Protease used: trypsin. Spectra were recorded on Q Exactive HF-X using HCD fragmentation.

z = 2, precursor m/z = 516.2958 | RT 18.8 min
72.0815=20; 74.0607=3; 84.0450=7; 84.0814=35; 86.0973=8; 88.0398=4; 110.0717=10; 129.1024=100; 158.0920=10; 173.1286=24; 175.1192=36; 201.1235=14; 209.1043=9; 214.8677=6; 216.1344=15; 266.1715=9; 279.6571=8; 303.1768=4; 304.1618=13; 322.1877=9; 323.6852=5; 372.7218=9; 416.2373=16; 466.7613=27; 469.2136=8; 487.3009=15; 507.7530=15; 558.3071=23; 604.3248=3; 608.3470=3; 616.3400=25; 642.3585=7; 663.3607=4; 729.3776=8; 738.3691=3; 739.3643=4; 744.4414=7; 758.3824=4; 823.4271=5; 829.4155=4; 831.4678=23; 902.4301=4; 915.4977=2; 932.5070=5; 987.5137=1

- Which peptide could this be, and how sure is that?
  * VTSKEALQR (firm)

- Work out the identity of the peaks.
  72.0815 → imm(V)
74.0607 → imm(T)
84.0450 → imm(E-H2O)
84.0814 → imm(K-NH3)
86.0973 → imm(L/I)
158.0920 → y1-NH3
173.1286 → a2
175.1192 → y1
201.1235 → b2
216.1344 → int. SK
303.1768 → y2
372.7218 → y6++
416.2373 → y7++
466.7613 → y8++
487.3009 → y4
744.4414 → y6
831.4678 → y7
915.4977 → y8-NH3

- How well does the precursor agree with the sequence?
  The error is -0.1 ppm, given a calculated m/z of 516.2958.

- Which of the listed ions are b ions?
  b2.

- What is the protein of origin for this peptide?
  Probable ATP-dependent RNA helicase DDX46 (Ddx46, Q569Z5), residues 950 to 958.